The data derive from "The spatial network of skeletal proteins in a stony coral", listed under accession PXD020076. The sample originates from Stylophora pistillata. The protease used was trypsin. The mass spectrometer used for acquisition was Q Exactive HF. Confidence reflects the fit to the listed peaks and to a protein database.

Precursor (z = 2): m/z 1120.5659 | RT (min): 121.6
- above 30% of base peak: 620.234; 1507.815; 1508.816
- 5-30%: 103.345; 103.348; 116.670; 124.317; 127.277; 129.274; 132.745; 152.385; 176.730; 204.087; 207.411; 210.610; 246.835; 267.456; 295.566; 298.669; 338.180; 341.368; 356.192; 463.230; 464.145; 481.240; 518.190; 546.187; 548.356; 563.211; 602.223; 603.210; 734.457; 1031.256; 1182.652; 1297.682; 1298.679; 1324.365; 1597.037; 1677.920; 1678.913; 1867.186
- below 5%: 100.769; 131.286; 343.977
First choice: QPSC[Trioxidation]VGLPLDFSVDSVLFLR, 35%
Peaks accounted for:
- 464.145: b4
- 546.187: b5-NH3
- 548.356: y4
- 563.211: b5
- 602.223: b6-H2O
- 603.210: b6-NH3
- 620.234: b6
- 734.457: y6
- 1182.652: y10
- 1297.682: y11
- 1507.815: y13
- 1508.816: y13 M+1
- 1677.920: y15